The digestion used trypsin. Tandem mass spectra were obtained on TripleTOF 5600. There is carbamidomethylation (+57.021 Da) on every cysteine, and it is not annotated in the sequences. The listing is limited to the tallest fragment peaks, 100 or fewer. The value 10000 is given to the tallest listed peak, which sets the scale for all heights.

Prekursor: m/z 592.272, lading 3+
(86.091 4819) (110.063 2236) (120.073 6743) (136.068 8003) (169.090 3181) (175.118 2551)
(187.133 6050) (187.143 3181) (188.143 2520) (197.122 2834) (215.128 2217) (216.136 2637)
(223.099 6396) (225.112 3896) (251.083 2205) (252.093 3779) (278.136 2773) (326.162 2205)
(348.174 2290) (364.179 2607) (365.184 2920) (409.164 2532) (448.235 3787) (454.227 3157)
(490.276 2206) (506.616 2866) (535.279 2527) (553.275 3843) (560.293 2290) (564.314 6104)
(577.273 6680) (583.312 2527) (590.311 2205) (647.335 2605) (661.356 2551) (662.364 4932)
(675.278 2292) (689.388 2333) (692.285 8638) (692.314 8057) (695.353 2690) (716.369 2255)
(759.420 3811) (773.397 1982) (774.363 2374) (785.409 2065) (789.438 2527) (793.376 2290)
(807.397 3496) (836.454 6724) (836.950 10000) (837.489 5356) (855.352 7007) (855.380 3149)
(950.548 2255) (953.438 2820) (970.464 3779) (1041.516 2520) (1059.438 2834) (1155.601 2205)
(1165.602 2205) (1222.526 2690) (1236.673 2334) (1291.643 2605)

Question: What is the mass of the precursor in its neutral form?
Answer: Result 1773.794 Da; calc: (m/z − 1.00728) × 3.

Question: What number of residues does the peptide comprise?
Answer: Number of residues: 14.

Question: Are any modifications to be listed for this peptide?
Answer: Yes, as follows: cyclisation to pyroglutamate on the N-terminus.

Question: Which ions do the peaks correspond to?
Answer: 175.118 y1, 448.235 y3, 577.273 y4, 692.314 y5, 855.380 y6, 1059.438 y8, 1222.526 y9, 454.227 b4, 716.369 b6, 773.397 b7, 675.278 y5-NH3, 535.279 b5-H2O

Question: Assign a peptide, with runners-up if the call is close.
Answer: [Gln->pyro-Glu]-QITQVYGFYDECLR
Confidence in the match: 99%

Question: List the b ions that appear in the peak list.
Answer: b4, b6 and b7.